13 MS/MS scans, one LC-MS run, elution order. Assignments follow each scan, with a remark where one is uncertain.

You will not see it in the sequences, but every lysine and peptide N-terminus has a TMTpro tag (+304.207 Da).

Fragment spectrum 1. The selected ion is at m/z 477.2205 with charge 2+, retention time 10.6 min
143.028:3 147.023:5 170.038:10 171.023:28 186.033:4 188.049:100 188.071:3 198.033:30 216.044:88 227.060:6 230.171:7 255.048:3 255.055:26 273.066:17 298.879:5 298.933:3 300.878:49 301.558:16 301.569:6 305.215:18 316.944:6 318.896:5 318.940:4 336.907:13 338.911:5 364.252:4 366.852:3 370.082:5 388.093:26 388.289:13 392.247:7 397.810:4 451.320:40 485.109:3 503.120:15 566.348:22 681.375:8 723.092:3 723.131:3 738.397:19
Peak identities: -
Putative IDs: unknown

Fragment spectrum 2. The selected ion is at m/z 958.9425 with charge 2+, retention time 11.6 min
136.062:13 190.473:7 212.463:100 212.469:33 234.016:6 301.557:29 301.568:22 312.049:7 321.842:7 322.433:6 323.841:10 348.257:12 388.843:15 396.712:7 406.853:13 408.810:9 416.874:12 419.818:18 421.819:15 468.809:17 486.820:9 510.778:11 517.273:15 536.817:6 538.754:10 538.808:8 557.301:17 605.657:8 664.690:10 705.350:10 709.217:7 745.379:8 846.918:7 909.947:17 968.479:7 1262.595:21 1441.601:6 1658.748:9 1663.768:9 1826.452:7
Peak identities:
mz,ion
517.273,y_5
705.350,y_7 +ST
557.301,b_2 +HD
745.379,b_4 +TS
1262.595,y_13-H3PO4
909.947,precursor-H3PO4^2+
Putative IDs:
1) HDTSAS(+79.97)TQSTPASSR, about even
2) HDTSAST(+79.97)QSTPASSR, less likely
3) HDTSASTQST(+79.97)PASSR, less likely
Too few site-determining ions to place the modification firmly.

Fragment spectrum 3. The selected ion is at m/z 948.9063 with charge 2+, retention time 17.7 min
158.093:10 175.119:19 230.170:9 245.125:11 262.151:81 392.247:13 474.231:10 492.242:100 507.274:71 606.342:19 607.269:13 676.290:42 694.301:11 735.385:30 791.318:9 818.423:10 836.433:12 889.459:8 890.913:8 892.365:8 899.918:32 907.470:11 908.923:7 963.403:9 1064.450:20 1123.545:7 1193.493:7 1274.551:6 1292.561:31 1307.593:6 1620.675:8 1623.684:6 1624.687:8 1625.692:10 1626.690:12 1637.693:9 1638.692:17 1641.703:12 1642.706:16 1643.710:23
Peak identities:
mz,ion
175.119,y_1 +R
262.151,y_2 +S
492.242,y_4 +TE
607.269,y_5 +D
392.247,b_1 +S
507.274,b_2 +D
606.342,b_3 +V
735.385,b_4 +E
836.433,b_5 +T
907.470,b_6 +A
1123.545,b_8 +TD
158.093,y_1-NH3
245.125,y_2-NH3
474.231,y_4-H2O
676.290,y_6-H3PO4
791.318,y_7-H3PO4
892.365,y_8-H3PO4
963.403,y_9-H3PO4
1064.450,y_10-H3PO4
1193.493,y_11-H3PO4
1292.561,y_12-H3PO4
818.423,b_5-H2O
889.459,b_6-H2O
1307.593,b_10-H3PO4
899.918,precursor-H3PO4^2+
Putative IDs:
1) SDVETATDS(+79.97)DTESR, almost certain
Molecular formula: C65[13C]7H119N18[15N]2O37P
Monoisotopic mass: 1895.7958 Da
Intensity explained: 78%
Protein's organism: Mus musculus
Order taken from the database: T7-D8, T11-E12

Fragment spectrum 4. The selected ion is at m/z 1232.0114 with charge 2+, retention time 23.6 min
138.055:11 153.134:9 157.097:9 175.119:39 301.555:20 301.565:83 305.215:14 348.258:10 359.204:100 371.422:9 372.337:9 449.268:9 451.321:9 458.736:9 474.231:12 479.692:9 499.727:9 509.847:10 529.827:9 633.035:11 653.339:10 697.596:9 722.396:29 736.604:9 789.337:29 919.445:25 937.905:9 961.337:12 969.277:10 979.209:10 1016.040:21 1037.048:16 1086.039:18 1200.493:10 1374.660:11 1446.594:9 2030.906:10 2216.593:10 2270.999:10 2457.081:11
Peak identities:
mz,ion
175.119,y_1 +R
359.204,y_3 +PS
474.231,y_4 +D
789.337,y_7 +AED
1446.594,y_14
449.268,b_2 +GS
919.445,b_7-H3PO4
305.215,whole tag
Putative IDs:
1) GSEGSQS(+79.97)PGSSVDDAEDDPSR, about even
2) GSEGS(+79.97)QSPGSSVDDAEDDPSR, less likely
Too few site-determining ions to place the modification firmly.
Protein's organism: Mus musculus

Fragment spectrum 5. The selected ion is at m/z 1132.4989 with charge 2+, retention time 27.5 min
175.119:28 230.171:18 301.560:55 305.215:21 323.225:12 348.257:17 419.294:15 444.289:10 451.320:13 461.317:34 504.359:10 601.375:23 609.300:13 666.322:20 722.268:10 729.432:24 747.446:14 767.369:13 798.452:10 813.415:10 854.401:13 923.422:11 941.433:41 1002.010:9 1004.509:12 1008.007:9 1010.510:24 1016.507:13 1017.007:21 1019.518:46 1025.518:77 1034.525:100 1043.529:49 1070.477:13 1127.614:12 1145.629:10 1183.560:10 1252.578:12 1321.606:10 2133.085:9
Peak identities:
mz,ion
175.119,y_1 +R
609.300,y_5
666.322,y_6 +G
767.369,y_7 +T
854.401,y_8 +S
941.433,y_9 +S
1070.477,y_10 +E
1183.560,y_11 +L
461.317,b_1 +R
747.446,b_4 +ASQ
923.422,y_9-H2O
1252.578,y_12-H3PO4
601.375,b_3-H2O
729.432,b_4-H2O
504.359,a_2
305.215,whole tag
Putative IDs:
1) RASQS(+79.97)S(+79.97)LESSTGPSYSR, about even
2) RAS(+79.97)QSS(+79.97)LESSTGPSYSR, about even
Too few site-determining ions to place the modification firmly.
Protein's organism: Mus musculus

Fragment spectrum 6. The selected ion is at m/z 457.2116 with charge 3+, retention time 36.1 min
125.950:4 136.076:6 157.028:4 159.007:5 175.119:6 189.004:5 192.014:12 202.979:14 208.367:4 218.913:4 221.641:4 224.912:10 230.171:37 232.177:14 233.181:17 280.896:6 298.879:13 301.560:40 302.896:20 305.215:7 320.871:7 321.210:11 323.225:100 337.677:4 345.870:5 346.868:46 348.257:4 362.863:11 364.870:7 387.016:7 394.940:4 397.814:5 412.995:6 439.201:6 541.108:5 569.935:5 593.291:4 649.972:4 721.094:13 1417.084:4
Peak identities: -
Putative IDs: unknown

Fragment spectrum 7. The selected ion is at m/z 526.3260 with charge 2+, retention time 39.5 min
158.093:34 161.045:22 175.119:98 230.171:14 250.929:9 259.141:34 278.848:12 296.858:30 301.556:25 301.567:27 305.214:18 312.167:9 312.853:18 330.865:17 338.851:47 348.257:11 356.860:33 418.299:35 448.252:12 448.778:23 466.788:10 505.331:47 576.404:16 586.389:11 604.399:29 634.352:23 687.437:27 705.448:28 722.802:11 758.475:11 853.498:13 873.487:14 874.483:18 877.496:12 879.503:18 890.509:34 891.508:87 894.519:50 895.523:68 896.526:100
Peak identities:
mz,ion
175.119,y_1 +R
448.252,y_4 +TAT
634.352,y_6 +SV
418.299,b_1 +L
505.331,b_2 +S
604.399,b_3 +V
705.448,b_4 +T
158.093,y_1-NH3
259.141,y_2-NH3
586.389,b_3-H2O
687.437,b_4-H2O
758.475,b_5-H2O
576.404,a_3
305.214,whole tag
Putative IDs:
1) LSVTATR, more likely than not

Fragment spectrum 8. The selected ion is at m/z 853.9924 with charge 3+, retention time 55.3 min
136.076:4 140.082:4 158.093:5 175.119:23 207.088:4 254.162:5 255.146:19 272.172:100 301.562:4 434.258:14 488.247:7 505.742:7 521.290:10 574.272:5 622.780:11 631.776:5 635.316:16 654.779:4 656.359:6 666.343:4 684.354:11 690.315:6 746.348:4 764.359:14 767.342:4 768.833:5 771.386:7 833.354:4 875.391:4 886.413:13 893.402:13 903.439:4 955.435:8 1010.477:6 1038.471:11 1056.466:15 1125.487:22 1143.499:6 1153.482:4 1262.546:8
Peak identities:
mz,ion
175.119,y_1 +R
272.172,y_2 +P
488.247,y_4 +SE
635.316,y_5 +F
764.359,y_6 +E
893.402,y_7 +E
1056.466,y_8 +Y
434.258,b_1 +E
521.290,b_2 +S
684.354,b_3 +Y
771.386,b_4 +S
886.413,b_5 +D
158.093,y_1-NH3
254.162,y_2-H2O
255.146,y_2-NH3
746.348,y_6-H2O
875.391,y_7-H2O
1125.487,y_9-H3PO4
1262.546,y_10-H3PO4
631.776,y_10-H3PO4^2+
666.343,b_3-H2O
955.435,b_6-H3PO4
656.359,a_3
136.076,imm. Y
Putative IDs:
1) ESYSDS(+79.97)M(+15.99)HS(+79.97)YEEFSEPR, almost certain
Molecular formula: C96[13C]7H149N23[15N]2O45P2S
Monoisotopic mass: 2558.9511 Da
Intensity explained: 79%
Protein's organism: Mus musculus
Order taken from the database: S6-S9, S14-E15

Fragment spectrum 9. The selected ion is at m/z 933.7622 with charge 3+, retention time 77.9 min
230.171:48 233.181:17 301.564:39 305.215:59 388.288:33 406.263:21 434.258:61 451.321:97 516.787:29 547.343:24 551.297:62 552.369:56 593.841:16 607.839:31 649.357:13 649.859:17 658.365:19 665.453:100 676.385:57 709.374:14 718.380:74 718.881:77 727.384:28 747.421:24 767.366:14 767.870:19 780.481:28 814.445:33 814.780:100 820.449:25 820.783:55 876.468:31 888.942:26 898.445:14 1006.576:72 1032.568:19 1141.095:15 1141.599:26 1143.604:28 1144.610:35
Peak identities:
mz,ion
451.321,y_1 +K
434.258,b_1 +E
547.343,b_2 +I
876.468,b_5 +DVD
1032.568,b_6 +R
516.787,b_6^2+
551.297,b_7-H3PO4^2+
406.263,a_1
305.215,whole tag
Putative IDs:
1) EIDVDRS(+79.97)GTMNSY(+79.97)EMRK, less likely
2) EIDVDRS(+79.97)GTMNS(+79.97)YEMRK, less likely
3) EIDVDRS(+79.97)GT(+79.97)MNSYEMRK, less likely
Too few site-determining ions to place the modification firmly.

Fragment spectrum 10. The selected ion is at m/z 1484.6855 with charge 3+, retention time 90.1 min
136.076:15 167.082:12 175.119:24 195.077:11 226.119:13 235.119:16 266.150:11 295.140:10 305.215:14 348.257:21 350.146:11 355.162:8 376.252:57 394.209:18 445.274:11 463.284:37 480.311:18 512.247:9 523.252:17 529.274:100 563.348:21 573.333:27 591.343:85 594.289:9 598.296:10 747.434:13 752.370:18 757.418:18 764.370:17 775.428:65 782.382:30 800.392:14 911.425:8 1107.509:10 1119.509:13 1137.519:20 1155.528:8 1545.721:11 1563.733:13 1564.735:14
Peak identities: -
Putative IDs: no confident match

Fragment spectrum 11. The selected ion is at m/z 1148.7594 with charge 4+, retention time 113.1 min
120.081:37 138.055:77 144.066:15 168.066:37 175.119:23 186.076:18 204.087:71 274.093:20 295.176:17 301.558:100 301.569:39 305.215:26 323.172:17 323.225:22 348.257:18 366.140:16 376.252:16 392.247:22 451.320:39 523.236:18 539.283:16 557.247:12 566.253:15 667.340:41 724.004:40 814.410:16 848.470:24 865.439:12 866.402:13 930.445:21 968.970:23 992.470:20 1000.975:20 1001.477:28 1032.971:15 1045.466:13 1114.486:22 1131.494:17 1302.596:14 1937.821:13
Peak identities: -
Putative IDs: no confident match

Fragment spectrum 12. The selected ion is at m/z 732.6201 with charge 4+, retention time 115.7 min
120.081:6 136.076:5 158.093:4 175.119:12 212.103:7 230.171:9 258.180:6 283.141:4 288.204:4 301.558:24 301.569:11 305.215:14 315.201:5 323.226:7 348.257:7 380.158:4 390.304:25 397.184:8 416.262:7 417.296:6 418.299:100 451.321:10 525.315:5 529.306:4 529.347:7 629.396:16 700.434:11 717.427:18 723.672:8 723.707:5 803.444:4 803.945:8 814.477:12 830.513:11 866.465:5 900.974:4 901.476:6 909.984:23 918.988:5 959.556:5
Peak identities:
mz,ion
175.119,y_1 +R
288.204,y_2 +I
416.262,y_3 +Q
529.347,y_4 +I
717.427,y_6 +ST
830.513,y_7 +L
959.556,y_8 +E
418.299,b_1 +I
629.396,b_3 +PN
700.434,b_4 +A
814.477,b_5 +N
158.093,y_1-NH3
803.444,y_14-H3PO4^2+
390.304,a_1
212.103,int. PN
283.141,int. PNA
397.184,int. PNAN
305.215,whole tag
Putative IDs:
1) IPNANVSGS(+79.97)HRGS(+79.97)VQELSTIQIR, about even
2) IPNANVS(+79.97)GSHRGS(+79.97)VQELSTIQIR, less likely
3) IPNANVS(+79.97)GS(+79.97)HRGSVQELSTIQIR, less likely
Too few site-determining ions to place the modification firmly.
Protein's organism: Mus musculus

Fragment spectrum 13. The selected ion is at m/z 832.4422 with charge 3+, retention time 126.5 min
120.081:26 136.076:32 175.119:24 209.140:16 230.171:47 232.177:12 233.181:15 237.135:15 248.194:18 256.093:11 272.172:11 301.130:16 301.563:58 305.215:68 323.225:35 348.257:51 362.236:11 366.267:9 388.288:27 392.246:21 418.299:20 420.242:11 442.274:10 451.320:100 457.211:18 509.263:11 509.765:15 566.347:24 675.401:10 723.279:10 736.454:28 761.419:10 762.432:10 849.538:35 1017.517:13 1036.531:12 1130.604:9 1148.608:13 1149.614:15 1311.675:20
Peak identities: -
Putative IDs: unassigned

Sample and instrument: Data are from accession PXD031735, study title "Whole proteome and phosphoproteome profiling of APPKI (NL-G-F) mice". The sample was obtained from Mus musculus. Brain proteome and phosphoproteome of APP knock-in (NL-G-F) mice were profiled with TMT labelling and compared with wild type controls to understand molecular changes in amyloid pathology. Sample conditions: material: brain. The protease used was trypsin. Spectra were acquired by HCD fragmentation; the instrument was Q Exactive HF.